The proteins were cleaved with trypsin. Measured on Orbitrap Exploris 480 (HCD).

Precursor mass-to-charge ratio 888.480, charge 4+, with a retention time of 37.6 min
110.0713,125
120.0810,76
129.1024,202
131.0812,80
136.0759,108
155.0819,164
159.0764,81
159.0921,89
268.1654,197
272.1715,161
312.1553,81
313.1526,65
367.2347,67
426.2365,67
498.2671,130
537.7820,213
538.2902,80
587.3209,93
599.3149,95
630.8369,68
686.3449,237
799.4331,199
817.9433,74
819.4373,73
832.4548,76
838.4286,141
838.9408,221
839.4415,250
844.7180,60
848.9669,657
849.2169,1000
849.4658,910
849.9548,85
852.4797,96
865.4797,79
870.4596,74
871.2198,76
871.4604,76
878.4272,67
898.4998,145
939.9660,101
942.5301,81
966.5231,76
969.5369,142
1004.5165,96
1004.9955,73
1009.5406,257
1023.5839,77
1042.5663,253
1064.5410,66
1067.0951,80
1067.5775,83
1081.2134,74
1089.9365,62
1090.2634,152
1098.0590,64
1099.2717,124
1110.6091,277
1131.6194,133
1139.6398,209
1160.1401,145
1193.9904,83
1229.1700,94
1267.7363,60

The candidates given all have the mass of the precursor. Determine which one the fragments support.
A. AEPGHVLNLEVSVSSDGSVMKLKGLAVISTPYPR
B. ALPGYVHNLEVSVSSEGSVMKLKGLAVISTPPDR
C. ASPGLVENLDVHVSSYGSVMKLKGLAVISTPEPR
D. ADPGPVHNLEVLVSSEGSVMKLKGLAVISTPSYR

Best fit: C
A count of matched b and y ions gives 2 for A, 1 for B, 23 for C and 2 for D.

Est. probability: 0.99
Peak assignments: 110.0713 H immonium, 131.0812 a2, 136.0759 Y immonium, 159.0764 b2, 268.1654 PGL internal, 272.1715 y2, 313.1526 b4, 367.2347 PGLV internal, 426.2365 b5, 498.2671 y4, 599.3149 y5, 686.3449 y6, 799.4331 y7, 819.4373 y23^3+, 848.9669 y32^4+, 849.2169 y32^4+ isotope, 849.4658 y32^4+ 2nd isotope, 852.4797 y24^3+, 898.4998 y8, 966.5231 y27^3+, 969.5369 y9, 1009.5406 y28^3+, 1023.5839 y19^2+, 1042.5663 y29^3+, 1067.0951 y20^2+, 1099.2717 y31^3+, 1110.6091 y21^2+, 1131.6194 y32^3+, 1139.6398 y11, 1160.1401 y22^2+, 1267.7363 y12